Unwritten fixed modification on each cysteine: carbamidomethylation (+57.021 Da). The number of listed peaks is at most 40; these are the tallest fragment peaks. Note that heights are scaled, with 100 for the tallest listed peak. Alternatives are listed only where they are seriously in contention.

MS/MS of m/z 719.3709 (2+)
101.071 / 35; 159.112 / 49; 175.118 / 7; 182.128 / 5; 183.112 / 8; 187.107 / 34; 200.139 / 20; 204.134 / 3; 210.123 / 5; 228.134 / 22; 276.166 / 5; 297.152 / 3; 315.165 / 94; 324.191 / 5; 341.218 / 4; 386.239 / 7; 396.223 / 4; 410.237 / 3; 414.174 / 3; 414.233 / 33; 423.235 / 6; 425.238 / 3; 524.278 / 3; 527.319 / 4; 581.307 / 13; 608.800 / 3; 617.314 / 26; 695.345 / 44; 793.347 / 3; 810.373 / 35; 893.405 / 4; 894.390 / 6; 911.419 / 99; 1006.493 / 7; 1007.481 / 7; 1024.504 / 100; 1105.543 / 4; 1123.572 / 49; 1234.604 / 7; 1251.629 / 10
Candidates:
- SVQVLTDNGTFTR	99%
Formula: C61H100N18O22; Calculated monoisotopic mass: 1436.7260 Da; Bonds covered: 11 of 12; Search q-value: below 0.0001; Species: Bacillus atrophaeus; Order not fixed by the main ion series: S1-V2
Peak annotations:
ion	m/z
y1	175.12
y2	276.17
y3	423.24
y4	524.28
y5	581.31
y6	695.35
y7	810.37
y8	911.42
y9	1024.50
y10	1123.57
y11	1251.63
b2	187.11
b3	315.17
b4	414.23
b5	527.32
y7-NH3	793.35
y8-H2O	893.41
y8-NH3	894.39
y9-H2O	1006.49
y9-NH3	1007.48
y11-NH3	1234.60
y11-H2O++	617.31
b3-H2O	297.15
b4-H2O	396.22
a2	159.11
a4	386.24
int. VQ-CO	200.14
int. VQ	228.13
int. QVL	341.22
imm. Q	101.07

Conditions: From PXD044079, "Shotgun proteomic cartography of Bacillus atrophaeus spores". Organism of origin: Bacillus atrophaeus ATCC 9372. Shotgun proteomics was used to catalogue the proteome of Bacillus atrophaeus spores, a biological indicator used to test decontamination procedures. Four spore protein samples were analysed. Sample details: strain: ATCC 9372; material: spores; extract: SDS-PAGE single band, trypsin digest. Protein digestion was performed with trypsin. The mass spectrometer used for acquisition was Q Exactive HF.